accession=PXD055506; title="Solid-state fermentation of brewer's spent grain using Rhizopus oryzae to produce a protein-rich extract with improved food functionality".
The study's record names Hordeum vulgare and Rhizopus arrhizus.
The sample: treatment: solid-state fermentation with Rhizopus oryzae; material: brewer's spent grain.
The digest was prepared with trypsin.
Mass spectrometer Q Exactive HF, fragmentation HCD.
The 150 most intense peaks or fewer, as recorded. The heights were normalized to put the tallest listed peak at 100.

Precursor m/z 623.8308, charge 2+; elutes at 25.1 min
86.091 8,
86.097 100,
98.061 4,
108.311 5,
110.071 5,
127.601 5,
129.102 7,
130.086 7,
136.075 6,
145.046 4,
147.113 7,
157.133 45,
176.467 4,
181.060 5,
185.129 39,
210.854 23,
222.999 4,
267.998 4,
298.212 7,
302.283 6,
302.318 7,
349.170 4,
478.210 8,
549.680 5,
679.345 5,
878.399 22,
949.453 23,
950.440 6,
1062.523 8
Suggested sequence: ALIASEAIESDK
Certainty: confident, 99%
PTMs: none; Molecular formula: C53H91N13O21; Calculated monoisotopic mass: 1245.6452 Da; Matched intensity: 72%; Bond coverage: 6 of 11; Neutral mass: 1245.647 Da
Ions assigned: [(86.10, "imm L/I"), (129.10, "y1-H2O"), (130.09, "y1-NH3"), (147.11, "y1"), (157.13, "a2"), (185.13, "b2"), (298.21, "b3"), (349.17, "y3"), (478.21, "y4"), (878.40, "y8"), (949.45, "y9"), (1062.52, "y10")]